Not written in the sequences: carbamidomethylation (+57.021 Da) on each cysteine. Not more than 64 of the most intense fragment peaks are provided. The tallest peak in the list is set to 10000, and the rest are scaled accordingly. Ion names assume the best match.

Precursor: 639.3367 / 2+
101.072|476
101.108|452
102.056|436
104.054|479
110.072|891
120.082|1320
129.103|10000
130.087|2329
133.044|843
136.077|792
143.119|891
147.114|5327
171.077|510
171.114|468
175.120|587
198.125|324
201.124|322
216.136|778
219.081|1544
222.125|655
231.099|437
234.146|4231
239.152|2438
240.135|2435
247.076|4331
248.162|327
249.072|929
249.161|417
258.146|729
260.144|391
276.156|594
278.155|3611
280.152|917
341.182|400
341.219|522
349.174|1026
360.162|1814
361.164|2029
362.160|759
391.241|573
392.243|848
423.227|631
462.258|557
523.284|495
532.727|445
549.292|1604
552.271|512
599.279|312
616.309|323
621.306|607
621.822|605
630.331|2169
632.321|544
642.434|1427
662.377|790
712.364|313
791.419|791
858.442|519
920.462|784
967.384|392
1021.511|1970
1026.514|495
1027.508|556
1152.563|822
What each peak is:
101.072 a1+
101.108 imm K
102.056 imm E
129.103 y1-H2O+
130.087 y1-NH3+
147.114 y1+
216.136 y2-H2O+
234.146 y2+
239.152 b2-H2O+
240.135 b2-NH3+
341.182 b3-NH3+
349.174 y3+
462.258 y4+
549.292 y5+
630.331 parent-H2O++
662.377 y6+
791.419 y7+
920.462 y8+
1021.511 y9+
1026.514 b9-H2O+
1027.508 b9-NH3+
Likeliest peptide: QKTEELSLDSK (0.99)
PTMs: none | Calculated monoisotopic mass: 1276.6511 Da | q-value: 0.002 | From protein: Eukaryotic translation initiation factor 4E (TIF45, Q9P975) | Cleavage: one end was not made by the enzyme

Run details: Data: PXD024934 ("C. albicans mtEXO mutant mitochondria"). Species of origin: Candida albicans. Recorded for this sample: material: isolated mitochondria; extract: FASP trypsin digest. The digestion used trypsin. Instrument and fragmentation method: LTQ Orbitrap Elite, HCD.